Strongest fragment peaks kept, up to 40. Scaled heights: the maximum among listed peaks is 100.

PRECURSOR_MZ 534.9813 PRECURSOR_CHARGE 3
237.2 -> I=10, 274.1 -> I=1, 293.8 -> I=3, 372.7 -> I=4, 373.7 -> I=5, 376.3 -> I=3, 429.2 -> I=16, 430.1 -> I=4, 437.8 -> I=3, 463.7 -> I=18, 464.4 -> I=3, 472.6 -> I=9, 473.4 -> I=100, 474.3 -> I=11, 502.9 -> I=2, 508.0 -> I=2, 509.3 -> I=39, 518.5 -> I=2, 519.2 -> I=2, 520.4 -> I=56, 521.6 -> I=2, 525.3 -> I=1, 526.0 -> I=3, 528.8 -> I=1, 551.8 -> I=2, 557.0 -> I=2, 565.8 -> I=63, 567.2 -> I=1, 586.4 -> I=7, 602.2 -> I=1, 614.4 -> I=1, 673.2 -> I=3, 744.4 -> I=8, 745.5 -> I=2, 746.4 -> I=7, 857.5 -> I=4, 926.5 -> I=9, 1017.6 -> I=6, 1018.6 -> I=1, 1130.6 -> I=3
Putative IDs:
1) (tmt)-TEAAAALC(cam)IPK(tmt) 99%
Modifications: a TMT 6/10/11-plex tag on the N-terminus, carbamidomethylation on C8 and a TMT 6/10/11-plex tag on K11
Molecular formula: C65[13C]8H125N15[15N]2O20S
Intensity explained: 70%
Bonds covered: 5 of 10
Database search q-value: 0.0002
Source protein: Guanine nucleotide-binding protein (PAPYR_234, A0ABQ8UVT2)
Location: 4-14
Organism: Paratrimastix pyriformis
Annotation: 376.3 (y1), 473.4 (y2), 237.2 (y2^2), 586.4 (y3), 293.8 (y3^2), 746.4 (y4), 373.7 (y4^2), 744.4 (b6), 372.7 (b6^2), 857.5 (b7), 429.2 (b7^2), 1017.6 (b8), 509.3 (b8^2), 1130.6 (b9), 565.8 (b9^2), 474.3 (y2 isotope), 745.5 (b6 isotope), 1018.6 (b8 isotope)

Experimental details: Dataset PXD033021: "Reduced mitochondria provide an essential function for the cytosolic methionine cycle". The biological material was derived from Paratrimastix pyriformis. Conditions of this sample: material: cells; tmt channels: differential centrifugation subcellular fractions (LOPIT). The sample was digested using trypsin. Peptides were fragmented with CID and the spectra were recorded on Orbitrap Fusion. Fragments were measured at unit resolution, so match them within 0.5 m/z.